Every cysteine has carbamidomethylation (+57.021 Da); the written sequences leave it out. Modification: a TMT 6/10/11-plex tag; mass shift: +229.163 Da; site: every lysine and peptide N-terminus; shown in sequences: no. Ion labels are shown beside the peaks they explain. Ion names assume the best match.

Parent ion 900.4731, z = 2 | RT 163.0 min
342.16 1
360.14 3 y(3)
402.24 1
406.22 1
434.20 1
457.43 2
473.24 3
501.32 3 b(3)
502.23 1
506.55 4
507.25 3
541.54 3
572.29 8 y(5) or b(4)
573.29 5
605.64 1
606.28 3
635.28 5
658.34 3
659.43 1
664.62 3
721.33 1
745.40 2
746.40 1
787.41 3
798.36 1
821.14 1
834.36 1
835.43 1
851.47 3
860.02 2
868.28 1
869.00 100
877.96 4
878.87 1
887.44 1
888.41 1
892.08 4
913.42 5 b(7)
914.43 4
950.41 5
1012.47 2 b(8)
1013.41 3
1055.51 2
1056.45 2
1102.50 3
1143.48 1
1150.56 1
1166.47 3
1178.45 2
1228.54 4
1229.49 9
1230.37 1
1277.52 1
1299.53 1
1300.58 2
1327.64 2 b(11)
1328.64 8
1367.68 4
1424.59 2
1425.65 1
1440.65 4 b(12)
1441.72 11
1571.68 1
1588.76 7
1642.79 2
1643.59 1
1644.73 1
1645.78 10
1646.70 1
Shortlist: {"ATVAPEDVSEVIFGH": 0.99}
Chemical formula: C78[13C]4H127N18[15N]O26; Share of listed intensity explained: 9%; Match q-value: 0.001; Source protein: Acetyl-CoA acetyltransferase, cytosolic (ACAT2, Q9BWD1); Location: 45-59; Species: Homo sapiens; Specificity: one end was not made by the enzyme

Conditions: organism=Homo sapiens. Conditions of this sample: run type: fraction series; strain: Jurkat; material: cells; health: T-cell acute lymphoblastic leukemia cell line; time: 4 hours; tmt channels: vehicle (DMSO) x3, ALV1 1 µM, ALV2 1 µM; fraction: 4. Digestion protease: trypsin. Spectra were recorded on Orbitrap Fusion Lumos using CID fragmentation. Expect fragment mass errors of up to 0.5 m/z.